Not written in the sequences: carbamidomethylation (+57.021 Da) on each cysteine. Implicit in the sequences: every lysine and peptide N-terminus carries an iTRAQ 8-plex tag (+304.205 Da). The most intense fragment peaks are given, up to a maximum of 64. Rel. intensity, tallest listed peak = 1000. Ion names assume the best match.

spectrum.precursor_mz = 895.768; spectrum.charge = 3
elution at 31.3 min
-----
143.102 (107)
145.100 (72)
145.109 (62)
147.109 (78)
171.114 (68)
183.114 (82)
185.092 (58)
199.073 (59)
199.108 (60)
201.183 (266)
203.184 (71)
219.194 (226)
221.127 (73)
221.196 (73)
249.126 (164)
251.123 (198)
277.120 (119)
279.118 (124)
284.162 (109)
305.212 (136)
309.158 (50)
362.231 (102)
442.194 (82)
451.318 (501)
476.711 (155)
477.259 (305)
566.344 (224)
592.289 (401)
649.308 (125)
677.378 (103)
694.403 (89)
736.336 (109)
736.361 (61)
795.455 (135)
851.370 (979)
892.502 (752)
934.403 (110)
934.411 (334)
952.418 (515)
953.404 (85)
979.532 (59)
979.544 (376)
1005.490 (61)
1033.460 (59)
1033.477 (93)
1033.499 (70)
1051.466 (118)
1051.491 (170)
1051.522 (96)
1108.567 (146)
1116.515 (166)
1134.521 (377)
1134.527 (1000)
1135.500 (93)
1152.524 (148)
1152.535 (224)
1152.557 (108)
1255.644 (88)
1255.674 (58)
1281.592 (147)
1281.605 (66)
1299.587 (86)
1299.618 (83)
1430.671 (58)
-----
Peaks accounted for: 171.114 [PT-CO internal], 185.092 [SP internal], 199.108 [PT internal], 277.120 [FE internal], 305.212 [cleaved tag], 362.231 [b1], 442.194 [PTQD internal], 451.318 [y1], 477.259 [b2], 566.344 [y2], 592.289 [b3], 649.308 [b4], 677.378 [y3-NH3], 694.403 [y3], 736.336 [b5], 795.455 [y4], 851.370 [b6], 892.502 [y5], 934.403 [b7-H2O], 952.418 [b7], 979.532 [y6], 1033.477 [b8-H2O], 1051.491 [b8], 1108.567 [y7], 1134.521 [b9-H2O], 1152.535 [b9], 1255.644 [y8], 1281.592 [b10-H2O], 1299.587 [b10]
Assignment: GDDGSDTVTFMFESPTQDK
Chance of being right: 0.99
Formula: C101[13C]14H177N27[15N]2O42S | Calculated monoisotopic mass: 2684.2737 Da | Bonds covered: 18 of 18 | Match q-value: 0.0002 | Order taken from the database: none

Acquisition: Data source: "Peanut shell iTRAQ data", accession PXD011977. Sample from Arachis hypogaea. Recorded for this sample: run type: fraction series; material: shell; extract: high-pH reversed-phase peptide fraction; itraq channels: mixed treatment conditions. Protease: trypsin. Source instrument: TripleTOF 5600.